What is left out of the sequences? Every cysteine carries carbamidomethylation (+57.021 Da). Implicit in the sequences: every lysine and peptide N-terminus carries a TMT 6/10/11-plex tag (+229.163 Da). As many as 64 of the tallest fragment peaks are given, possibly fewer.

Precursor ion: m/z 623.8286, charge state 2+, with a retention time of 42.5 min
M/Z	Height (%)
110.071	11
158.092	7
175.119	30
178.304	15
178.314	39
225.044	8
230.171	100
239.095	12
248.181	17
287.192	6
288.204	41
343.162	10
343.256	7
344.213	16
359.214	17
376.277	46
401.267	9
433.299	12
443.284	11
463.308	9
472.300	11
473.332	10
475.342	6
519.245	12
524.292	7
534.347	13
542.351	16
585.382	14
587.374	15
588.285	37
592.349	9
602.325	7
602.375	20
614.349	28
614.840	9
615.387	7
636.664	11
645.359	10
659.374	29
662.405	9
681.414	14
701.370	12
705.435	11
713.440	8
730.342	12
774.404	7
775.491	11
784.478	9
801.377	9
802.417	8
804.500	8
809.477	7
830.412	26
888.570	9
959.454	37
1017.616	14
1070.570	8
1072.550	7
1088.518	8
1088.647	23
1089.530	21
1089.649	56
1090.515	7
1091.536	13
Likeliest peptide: NEDLEELR - 99%
Modified residues: only the fixed ones
Theoretical neutral mass: 1245.6404 Da
Share of listed intensity explained: 33%
Cleavages seen: 7 of 7
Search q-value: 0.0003
Neutral mass: 1245.643 Da
Fragment matches: 175.119 is y1, 288.204 is y2, 659.374 is y5, 774.404 is y6, 344.213 is b1, 588.285 is b3, 701.370 is b4, 830.412 is b5, 959.454 is b6, 158.092 is y1-NH3, 802.417 is a5, 230.171 is cleaved tag

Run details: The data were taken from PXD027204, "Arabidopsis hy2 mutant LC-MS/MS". The biological source of the sample is Arabidopsis thaliana. Conditions of this sample: strain: Col-4; material: seedlings; genotype: wild type; medium: half-strength Murashige and Skoog, 1% sucrose, agar; fraction: 5. Proteolysis was carried out with trypsin. Measured on Orbitrap Fusion Lumos (HCD).